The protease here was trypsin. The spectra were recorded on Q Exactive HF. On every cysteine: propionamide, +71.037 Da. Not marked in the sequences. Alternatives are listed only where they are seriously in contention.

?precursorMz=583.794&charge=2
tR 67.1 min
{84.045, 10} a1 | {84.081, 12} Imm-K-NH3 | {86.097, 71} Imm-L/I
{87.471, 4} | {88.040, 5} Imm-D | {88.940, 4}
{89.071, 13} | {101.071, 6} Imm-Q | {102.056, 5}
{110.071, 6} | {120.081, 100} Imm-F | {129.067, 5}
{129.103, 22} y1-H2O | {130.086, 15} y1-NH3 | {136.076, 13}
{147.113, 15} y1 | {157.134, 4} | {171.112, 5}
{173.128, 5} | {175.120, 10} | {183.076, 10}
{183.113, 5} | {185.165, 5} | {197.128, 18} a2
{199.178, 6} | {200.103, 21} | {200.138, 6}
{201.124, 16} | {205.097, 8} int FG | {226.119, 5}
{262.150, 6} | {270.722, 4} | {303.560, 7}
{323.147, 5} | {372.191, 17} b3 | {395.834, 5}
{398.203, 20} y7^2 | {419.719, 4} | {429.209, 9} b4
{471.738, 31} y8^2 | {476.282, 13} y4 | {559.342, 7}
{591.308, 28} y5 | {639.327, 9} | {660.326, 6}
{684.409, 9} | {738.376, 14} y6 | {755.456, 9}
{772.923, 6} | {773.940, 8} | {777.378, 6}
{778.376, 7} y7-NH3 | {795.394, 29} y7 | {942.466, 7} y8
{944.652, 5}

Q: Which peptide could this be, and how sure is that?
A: [Gln->pyro-Glu]-QIFGFDSNKK - confident

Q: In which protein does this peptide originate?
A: Dysferlin (DYSF, A6QQP7), residues 406 to 415.